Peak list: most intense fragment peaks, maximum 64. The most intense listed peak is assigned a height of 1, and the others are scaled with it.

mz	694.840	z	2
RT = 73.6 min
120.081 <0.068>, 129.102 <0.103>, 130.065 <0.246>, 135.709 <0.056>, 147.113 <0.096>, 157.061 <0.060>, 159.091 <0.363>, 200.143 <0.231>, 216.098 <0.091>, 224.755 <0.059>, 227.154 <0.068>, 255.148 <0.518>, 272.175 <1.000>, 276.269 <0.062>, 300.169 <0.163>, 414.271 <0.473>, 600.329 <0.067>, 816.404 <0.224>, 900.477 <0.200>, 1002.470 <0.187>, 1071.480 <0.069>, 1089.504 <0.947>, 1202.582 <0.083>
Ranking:
1. WLSGETDADGPIK	very high
Modified residues: none | Molecular formula: C61H93N15O22 | Intensity explained: 69% | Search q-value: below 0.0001 | Measured neutral mass: 1387.665 Da | Residues the ladder does not order: G4-E5, T6-D7, A8-D9, G10-I12
Interpreted peaks: 129.102 [y1-H2O]; 147.113 [y1]; 159.091 [immonium W]; 272.175 [a2]; 300.169 [b2]; 414.271 [y4]; 600.329 [y6]; 816.404 [y8]; 1002.470 [y10]; 1071.480 [y11-H2O]; 1089.504 [y11]; 1202.582 [y12]

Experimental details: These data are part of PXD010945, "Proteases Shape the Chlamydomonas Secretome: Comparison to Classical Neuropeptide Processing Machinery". The material is from Chlamydomonas reinhardtii. Sample conditions: material: soluble secretome of mating gametes; extract: SDS-PAGE gel slice, tryptic digest. Digest: trypsin. Measurements were performed with Orbitrap Fusion as the instrument.